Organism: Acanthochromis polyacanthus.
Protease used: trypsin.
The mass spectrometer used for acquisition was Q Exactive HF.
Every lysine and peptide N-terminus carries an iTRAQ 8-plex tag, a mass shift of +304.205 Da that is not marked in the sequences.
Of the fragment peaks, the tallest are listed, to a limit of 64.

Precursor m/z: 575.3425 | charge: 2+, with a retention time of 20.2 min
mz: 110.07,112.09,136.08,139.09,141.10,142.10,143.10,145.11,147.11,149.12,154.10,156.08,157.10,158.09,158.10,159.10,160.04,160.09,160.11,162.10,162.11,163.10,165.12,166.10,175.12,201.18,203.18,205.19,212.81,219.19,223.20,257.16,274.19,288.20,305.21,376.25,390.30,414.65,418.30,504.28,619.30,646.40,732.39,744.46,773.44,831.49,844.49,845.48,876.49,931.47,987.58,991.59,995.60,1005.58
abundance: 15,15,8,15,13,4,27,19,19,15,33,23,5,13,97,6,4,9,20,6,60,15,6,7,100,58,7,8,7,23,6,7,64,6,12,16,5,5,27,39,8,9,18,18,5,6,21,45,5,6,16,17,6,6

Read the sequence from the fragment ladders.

From precursor m/z 575.3425 and charge 2+, the neutral mass comes to 1148.670 Da.

y series, reading in from the C-terminus, initial value water plus a proton (19.018):
y1 175.12: +156.10 = R
y2 274.19: +99.07 = V
y4 504.28: +230.09 = a gap, perhaps E + T, or M + V
y5 619.30: +115.02 = D
y6 732.39: +113.09 = L/I
What is left from the last y ion to MH+: 417.29 = L/I with the terminal +304.21

We read the b series from the N-terminus, starting from a proton (1.007):
b1 418.30: +417.29 = L/I with the terminal +304.21
b3 646.40: +228.10 = a gap, perhaps D + L/I, or E + V, or M + P, or N + N
b5 876.49: +230.09 = a gap, perhaps E + T, or M + V
Difference between MH+ less water and the last b ion: 255.18 = a gap, perhaps R + V

So far the sequence reads LLD(230.09 Da)VR, with masses in place of the unread parts. Leu and Ile weigh the same, so both are written L.

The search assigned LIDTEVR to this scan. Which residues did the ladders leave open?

230.09: TE, 230.090 by calculation
Peptide mass: 1148.671 Da (calculated).

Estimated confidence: almost certain
Assigned peaks: 175.12 = y1; 274.19 = y2; 504.28 = y4; 619.30 = y5; 732.39 = y6; 418.30 = b1; 646.40 = b3; 876.49 = b5; 158.09 = y1-NH3; 257.16 = y2-NH3; 390.30 = a1; 112.09 = R-NH3 immonium; 305.21 = cleaved tag